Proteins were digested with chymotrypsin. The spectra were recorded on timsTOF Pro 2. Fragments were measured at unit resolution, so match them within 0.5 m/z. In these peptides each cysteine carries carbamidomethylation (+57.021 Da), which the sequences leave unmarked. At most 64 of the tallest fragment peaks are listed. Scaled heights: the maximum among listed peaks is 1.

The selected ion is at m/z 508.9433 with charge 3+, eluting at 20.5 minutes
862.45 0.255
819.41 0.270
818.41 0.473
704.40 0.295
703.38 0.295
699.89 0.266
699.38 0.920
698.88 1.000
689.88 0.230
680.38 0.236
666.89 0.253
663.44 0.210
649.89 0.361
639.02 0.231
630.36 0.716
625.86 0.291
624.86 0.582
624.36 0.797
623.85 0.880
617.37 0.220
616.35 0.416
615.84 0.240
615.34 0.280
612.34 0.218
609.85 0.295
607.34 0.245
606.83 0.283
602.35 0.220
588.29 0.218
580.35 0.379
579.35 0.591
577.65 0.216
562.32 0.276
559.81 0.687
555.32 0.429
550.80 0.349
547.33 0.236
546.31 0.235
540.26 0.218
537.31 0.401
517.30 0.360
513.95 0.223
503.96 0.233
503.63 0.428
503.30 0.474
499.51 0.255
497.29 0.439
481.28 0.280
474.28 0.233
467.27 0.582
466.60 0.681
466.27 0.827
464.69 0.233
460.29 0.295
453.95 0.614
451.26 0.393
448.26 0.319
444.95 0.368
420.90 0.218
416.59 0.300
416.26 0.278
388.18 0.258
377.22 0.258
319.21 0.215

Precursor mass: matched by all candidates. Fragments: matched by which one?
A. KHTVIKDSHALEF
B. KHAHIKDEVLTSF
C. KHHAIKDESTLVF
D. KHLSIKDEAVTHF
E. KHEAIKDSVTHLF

It is E, KHEAIKDSVTHLF. How many b and y ions does each candidate match? 10 for A, 5 for B, 4 for C, 9 for D and 12 for E.

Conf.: high, 99%
Fragment ions:
377.22 → b3-18
416.26 → y3
466.27 → b4
466.60 → y12^3+
503.30 → p-18^3+
517.30 → y4
555.32 → b10^2+
562.32 → b5-17
579.35 → b5
616.35 → y5
617.37 → y5 isotope
623.85 → b11^2+
630.36 → y11^2+
680.38 → b12^2+
698.88 → y12^2+
703.38 → y6
818.41 → y7
819.41 → y7 isotope